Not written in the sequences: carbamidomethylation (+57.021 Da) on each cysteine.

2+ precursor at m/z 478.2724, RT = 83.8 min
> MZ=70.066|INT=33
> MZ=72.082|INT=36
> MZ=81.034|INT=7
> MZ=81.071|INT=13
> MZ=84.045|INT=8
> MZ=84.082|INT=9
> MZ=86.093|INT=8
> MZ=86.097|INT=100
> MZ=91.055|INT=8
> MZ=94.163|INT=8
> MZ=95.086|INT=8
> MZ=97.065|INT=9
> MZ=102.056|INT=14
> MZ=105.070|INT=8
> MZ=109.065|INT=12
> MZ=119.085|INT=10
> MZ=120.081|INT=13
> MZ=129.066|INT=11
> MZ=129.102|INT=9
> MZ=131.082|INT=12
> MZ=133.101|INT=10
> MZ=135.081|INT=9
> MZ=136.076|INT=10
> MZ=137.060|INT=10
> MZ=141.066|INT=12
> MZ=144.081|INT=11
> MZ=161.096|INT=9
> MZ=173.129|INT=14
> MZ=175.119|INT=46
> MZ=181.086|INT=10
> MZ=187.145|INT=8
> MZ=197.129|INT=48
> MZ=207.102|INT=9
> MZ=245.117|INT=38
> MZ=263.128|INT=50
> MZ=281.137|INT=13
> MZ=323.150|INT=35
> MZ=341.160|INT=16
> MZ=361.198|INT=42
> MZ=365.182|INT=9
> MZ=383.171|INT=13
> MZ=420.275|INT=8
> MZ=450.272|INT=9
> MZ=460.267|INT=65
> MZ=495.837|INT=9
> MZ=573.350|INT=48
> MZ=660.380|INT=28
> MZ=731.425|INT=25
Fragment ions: 175.119 is y1, 361.198 is y2, 460.267 is y3, 573.350 is y4, 660.380 is y5, 731.425 is y6, 365.182 is b4-H2O, 84.045 is a1, 197.129 is a2, 72.082 is Imm-V, 86.097 is Imm-L/I
Peptide call: [Gln->pyro-Glu]-QIASLVWR
Confidence: confident, 99%
Modified residues: cyclisation to pyroglutamate on the N-terminus
Theoretical neutral mass: 954.5287 Da
Share of listed intensity explained: 48%
Backbone bonds with an ion: 6 of 7
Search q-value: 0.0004

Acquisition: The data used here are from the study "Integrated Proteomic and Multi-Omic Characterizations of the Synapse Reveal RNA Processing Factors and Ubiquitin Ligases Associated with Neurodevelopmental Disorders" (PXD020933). Organisms in this study: Homo sapiens and Mus musculus. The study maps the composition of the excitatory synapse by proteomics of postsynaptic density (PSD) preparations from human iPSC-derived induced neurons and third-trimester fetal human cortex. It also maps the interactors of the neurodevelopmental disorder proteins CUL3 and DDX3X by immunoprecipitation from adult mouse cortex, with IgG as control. Experimental condition: strain: hiPSC-derived induced neurons; material: induced neurons; time: 3 weeks; extract: postsynaptic density fraction. The digesting enzyme was trypsin. MS/MS on Q Exactive, fragmentation by HCD.